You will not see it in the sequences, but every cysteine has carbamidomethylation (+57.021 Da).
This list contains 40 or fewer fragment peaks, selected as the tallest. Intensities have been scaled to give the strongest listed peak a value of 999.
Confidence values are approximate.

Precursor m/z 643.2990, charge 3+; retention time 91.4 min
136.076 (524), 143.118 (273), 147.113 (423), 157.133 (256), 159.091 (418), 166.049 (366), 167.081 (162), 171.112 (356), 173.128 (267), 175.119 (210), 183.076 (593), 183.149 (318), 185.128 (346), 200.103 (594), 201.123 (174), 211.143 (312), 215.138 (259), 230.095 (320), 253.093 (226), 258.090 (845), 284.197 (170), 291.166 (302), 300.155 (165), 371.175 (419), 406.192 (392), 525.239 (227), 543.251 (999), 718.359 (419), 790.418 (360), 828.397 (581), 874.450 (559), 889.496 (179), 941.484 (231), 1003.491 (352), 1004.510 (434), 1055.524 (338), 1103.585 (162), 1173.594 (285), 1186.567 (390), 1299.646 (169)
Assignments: 543.251 y5, 200.103 b2, 183.076 b2-NH3, 828.397 y7, 147.113 y1, 371.175 int(PCI), 159.091 immonium W, 406.192 y4, 1186.567 y10, 1055.524 y9, 291.166 y3, 941.484 y8, 525.239 y5-H2O, 1299.646 y11
Candidate sequences:
- AQGDPCIMNLWVHDGSK	confident, 99%
PTMs: only the fixed ones; Chemical formula: C82H126N24O26S2; Precursor error: +1.8 ppm; Explained intensity: 42%; Observed mass: 1926.875 Da

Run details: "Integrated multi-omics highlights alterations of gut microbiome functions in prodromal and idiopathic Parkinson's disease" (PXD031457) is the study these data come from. Sample details: organism: human gut metagenome; material: feces. The digesting enzyme was trypsin. Source instrument: Q Exactive HF.